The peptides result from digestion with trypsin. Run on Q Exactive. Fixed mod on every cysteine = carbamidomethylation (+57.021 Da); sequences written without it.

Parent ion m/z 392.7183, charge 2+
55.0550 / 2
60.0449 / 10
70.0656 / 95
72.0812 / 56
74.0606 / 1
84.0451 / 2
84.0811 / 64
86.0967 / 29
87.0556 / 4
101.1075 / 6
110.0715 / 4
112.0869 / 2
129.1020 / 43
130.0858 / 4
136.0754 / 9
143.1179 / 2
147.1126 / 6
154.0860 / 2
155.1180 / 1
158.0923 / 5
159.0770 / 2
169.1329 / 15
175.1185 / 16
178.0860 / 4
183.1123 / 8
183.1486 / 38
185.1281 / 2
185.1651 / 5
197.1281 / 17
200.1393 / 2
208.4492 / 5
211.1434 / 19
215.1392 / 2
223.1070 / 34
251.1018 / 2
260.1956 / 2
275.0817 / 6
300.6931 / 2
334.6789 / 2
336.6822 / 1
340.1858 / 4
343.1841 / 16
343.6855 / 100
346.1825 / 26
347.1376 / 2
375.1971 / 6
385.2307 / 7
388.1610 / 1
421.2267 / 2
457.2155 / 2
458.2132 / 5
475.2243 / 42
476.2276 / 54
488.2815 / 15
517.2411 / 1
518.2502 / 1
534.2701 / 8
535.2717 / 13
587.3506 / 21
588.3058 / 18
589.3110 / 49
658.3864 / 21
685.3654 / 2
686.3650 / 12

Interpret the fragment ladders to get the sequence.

With m/z 392.7183 and charge 2+, the precursor has a neutral mass of 783.422 Da.

y ladder, read from the C-terminal end, beginning with water plus a proton (19.018):
y1 175.1185: +156.1007 = R
y? 346.1825: +171.0640 = a gap, perhaps G + N
y? 475.2243: +129.0418 = E
y? 588.3058: +113.0815 = L/I
y? 685.3654: +97.0596 = P
From the final y ion to the full peptide (MH+): 99.06 = V

From these steps alone: VPLE<171.0640>R. L stands for leucine or isoleucine, which have the same mass.

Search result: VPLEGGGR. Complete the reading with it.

GGG accounts for the 171.0640 gap (calc. 171.064).
Calculated mass 783.424 Da; observed 783.422 Da.

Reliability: high, 99%
Matched peaks: y1 175.1185, y4 346.1825, y5 475.2243, y6 588.3058, y7 685.3654, y7++ 343.1841, b2 197.1281, y1-NH3 158.0923, y5-H2O 457.2155, a2 169.1329, internal PLE 340.1858, imm. P 70.0656, imm. V 72.0812, imm. E-H2O 84.0451, imm. L/I 86.0967, imm. R-NH3 112.0869